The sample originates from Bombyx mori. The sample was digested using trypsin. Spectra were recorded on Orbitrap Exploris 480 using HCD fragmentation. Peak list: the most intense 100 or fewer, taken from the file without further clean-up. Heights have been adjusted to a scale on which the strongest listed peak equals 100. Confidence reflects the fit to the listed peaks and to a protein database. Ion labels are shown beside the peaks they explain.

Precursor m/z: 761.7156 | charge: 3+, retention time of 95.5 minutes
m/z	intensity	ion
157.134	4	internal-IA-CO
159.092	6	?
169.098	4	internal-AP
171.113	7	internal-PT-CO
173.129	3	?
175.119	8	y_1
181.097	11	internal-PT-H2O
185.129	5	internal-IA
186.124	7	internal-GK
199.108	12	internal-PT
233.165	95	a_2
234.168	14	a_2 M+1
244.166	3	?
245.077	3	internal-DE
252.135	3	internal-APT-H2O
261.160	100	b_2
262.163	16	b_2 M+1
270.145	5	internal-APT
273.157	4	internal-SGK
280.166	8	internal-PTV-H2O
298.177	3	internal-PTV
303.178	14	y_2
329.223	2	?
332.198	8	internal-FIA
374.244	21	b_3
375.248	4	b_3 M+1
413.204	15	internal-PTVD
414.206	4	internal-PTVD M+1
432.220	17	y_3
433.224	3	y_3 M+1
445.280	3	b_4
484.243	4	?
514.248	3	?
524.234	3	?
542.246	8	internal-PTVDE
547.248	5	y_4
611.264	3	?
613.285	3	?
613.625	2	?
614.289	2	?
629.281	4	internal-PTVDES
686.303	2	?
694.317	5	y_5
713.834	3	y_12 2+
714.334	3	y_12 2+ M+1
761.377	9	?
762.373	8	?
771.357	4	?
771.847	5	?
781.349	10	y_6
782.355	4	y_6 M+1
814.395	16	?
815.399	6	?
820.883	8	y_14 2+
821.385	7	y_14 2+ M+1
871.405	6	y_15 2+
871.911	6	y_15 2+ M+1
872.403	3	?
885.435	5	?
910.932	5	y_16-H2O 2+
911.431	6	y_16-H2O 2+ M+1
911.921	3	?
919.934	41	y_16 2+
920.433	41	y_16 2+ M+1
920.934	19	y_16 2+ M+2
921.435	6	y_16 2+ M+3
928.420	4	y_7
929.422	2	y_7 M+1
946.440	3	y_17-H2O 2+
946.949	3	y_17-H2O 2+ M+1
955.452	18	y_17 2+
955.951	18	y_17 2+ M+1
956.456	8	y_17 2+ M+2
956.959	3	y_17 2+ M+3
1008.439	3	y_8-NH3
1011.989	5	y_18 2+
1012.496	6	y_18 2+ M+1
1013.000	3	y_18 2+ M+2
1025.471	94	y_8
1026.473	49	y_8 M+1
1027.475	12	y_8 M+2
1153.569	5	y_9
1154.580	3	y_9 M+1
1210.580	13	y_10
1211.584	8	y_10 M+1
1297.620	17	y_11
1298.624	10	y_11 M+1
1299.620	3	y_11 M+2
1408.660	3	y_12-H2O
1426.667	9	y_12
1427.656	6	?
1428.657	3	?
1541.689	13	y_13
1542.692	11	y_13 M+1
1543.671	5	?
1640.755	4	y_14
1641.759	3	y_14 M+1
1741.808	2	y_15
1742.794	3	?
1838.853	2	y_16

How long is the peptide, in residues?
20 amino acid residues.

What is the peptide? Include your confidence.
IFIAPTVDESGKPFSFDEQR
Estimated confidence: 99%

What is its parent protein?
Phenoloxidase subunit 1 (Q27451), residues 504 to 523 (shared; other genes: 1).

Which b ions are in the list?
b2, b3 and b4.

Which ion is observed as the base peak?
m/z 261.160 = b_2; the first 2 residues (IF), charge 1+.

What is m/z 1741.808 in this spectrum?
The m/z 1741.808 peak is y_15, meaning the last 15 residues (TVDESGKPFSFDEQR), charge 1+.